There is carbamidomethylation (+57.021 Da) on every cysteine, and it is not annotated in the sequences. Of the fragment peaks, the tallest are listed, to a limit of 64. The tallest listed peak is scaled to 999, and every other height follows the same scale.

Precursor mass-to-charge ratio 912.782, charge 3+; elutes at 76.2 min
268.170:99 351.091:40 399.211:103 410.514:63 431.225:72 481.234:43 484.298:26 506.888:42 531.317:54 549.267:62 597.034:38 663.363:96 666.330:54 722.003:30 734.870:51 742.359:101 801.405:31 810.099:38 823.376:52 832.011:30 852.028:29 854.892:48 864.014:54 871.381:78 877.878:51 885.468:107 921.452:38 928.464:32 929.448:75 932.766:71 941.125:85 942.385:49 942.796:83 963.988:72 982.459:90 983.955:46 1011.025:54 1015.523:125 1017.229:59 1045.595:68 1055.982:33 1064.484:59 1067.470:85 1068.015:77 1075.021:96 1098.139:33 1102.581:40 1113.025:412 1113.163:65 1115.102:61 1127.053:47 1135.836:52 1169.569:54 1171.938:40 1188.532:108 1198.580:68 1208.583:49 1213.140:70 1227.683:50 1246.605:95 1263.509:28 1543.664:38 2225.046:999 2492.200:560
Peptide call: MLPGLPMTSPLATEDYVEEMLRDK
Confidence: 90%
Elemental formula: C119H194N28O39S3
Theoretical neutral mass: 2735.3220 Da
Backbone bonds with an ion: 4 of 23
Source protein: Putative NADH:ubiquinone oxidoreductase 39 kDa subunit (CHLRE_10g434450v5, Q6V506)
Protein positions: 314-337
Taxon: Chlamydomonas reinhardtii
Stretches of unproven order: M1-L2, P3-G4, P6-S9, P10-K24
Assigned peaks: 928.464 (b9); 1055.982 (y18-NH3++); 1113.025 (y19++); 1169.569 (y20++); 1246.605 (y22++); 2225.046 (y19); 2492.200 (y22)

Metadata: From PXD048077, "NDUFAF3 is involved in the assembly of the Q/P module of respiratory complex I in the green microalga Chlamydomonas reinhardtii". In terms of species, the sample is from Chlamydomonas reinhardtii. Sample conditions: material: purified mitochondria; extract: immunoprecipitation eluate. Digestion was done with trypsin. Note that the instrument was Q Exactive.